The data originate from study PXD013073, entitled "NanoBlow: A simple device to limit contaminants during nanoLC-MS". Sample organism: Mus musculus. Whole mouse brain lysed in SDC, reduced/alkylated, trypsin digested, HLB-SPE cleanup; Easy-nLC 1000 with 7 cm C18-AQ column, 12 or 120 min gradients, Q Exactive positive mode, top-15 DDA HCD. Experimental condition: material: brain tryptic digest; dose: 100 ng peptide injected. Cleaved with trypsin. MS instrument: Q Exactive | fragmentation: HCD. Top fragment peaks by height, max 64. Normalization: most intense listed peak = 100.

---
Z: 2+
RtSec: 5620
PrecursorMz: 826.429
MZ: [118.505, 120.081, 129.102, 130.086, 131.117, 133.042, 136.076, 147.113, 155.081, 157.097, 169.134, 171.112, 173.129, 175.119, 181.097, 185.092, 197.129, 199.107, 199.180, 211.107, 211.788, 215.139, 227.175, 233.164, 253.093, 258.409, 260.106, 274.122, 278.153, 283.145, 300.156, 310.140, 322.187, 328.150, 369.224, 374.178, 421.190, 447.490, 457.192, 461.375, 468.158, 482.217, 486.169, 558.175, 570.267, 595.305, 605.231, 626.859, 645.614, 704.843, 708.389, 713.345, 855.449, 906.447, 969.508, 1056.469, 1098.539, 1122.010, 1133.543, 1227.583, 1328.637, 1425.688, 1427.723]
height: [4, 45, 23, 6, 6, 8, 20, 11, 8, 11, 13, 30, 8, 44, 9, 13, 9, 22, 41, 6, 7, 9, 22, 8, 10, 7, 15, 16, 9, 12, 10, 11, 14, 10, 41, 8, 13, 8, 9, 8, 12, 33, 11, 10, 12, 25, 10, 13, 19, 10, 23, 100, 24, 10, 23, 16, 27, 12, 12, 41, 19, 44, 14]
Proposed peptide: ILPTEENFLLC[Carbamidomethyl]FR (confidence 99%)
Modifications: carbamidomethylation on C11
Formula: C76H118N18O21S
Calculated monoisotopic mass: 1650.8440 Da
Bonds covered: 11 of 12
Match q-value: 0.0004
Species: Mus musculus
Peptide ends: one end was not made by the enzyme
Assigned peaks: y11++ 713.345 | imm(F) 120.081 | y1+ 175.119 | y11+ 1425.688 | y9+ 1227.583 | a2+ 199.180 | y3+ 482.217 | internal PT-CO 171.112 | y8+ 1098.539 | y4+ 595.305 | y6+ 855.449 | y7+ 969.508 | y5+ 708.389 | internal PT 199.107 | b2+ 227.175 | y10+ 1328.637 | internal LC[Carbamidomethyl] 274.122 | y2+ 322.187 | internal LC[Carbamidomethyl]F 421.190 | internal PTE-H2O 310.140 | internal PTE 328.150 | y11-NH3++ 704.843 | internal PTEE 457.192 | internal PT-H2O 181.097 | imm(C(cam)) 133.042